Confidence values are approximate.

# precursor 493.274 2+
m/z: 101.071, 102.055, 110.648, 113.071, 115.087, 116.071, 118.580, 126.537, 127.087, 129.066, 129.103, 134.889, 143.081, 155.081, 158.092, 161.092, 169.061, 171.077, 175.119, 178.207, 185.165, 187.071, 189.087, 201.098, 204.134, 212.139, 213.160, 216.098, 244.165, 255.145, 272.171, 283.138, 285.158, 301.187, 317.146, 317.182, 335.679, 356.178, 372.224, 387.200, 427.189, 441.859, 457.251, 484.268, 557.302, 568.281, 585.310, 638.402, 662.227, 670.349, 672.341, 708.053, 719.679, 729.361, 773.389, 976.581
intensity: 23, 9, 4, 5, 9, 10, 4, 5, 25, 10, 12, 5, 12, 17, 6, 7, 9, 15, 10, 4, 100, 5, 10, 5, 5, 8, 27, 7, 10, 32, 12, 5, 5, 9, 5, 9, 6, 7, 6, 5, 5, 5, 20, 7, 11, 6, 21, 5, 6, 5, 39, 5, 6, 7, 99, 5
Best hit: VITSQGQPR, 0.99
PTMs: none
Formula: C41H72N14O14
Monoisotopic mass: 984.5352 Da
Intensity explained: 62%
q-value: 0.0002
Peak annotations:
- 175.119: y1
- 272.171: y2
- 457.251: y4
- 585.310: y5
- 672.341: y6
- 773.389: y7
- 387.200: y7++
- 213.160: b2
- 158.092: y1-NH3
- 255.145: y2-NH3
- 568.281: y5-NH3
- 185.165: a2
- 484.268: prec-H2O++
- 161.092: TS-CO internal
- 171.077: TS-H2O internal
- 189.087: TS internal
- 216.098: SQ internal
- 283.138: GQP internal
- 317.146: TSQ internal
- 101.071: imm. Q

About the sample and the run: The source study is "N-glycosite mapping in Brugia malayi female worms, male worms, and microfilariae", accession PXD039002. The specimen is from Brugia malayi. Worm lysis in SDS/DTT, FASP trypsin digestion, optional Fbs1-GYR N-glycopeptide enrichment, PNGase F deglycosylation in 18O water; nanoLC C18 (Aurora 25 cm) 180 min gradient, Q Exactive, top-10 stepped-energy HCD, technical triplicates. The enzyme used for digestion was trypsin. Instrument: Q Exactive.